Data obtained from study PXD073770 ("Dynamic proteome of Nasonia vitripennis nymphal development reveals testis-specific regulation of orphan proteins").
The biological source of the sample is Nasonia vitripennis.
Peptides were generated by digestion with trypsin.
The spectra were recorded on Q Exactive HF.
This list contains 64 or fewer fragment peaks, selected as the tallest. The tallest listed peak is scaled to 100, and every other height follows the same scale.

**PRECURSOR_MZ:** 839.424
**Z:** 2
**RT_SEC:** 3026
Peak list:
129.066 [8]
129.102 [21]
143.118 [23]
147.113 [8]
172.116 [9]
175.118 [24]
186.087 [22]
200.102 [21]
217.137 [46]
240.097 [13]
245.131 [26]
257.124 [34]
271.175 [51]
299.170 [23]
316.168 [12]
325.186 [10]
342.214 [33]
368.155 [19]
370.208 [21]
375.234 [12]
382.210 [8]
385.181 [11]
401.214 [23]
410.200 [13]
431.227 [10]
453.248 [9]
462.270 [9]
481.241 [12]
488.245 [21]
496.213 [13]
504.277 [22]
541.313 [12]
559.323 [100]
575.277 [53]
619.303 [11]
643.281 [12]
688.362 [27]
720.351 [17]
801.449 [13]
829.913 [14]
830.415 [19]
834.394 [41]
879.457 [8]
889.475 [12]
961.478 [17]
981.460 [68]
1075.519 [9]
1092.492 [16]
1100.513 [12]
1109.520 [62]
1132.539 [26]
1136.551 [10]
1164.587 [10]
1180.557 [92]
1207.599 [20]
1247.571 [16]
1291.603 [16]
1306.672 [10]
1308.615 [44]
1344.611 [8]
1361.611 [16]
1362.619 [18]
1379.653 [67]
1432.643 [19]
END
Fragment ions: 559.323 [y5], 257.124 [b2], 129.102 [y1-H2O], 830.415 [parent-NH3^2], 368.155 [b3-NH3], 829.913 [parent-H2O^2], 240.097 [b2-NH3], 496.213 [b4-NH3], 643.281 [b5-NH3], 1100.513 [b10-H2O], 889.475 [y9], 385.181 [b3], 462.270 [y4], 147.113 [y1]
Peptide call: QQQQFQSSGVPPFAK with an M+1 precursor
Confidence: very likely
Close rivals: none in contention
Chemical formula: C75H113N21O23; Explained intensity: 20%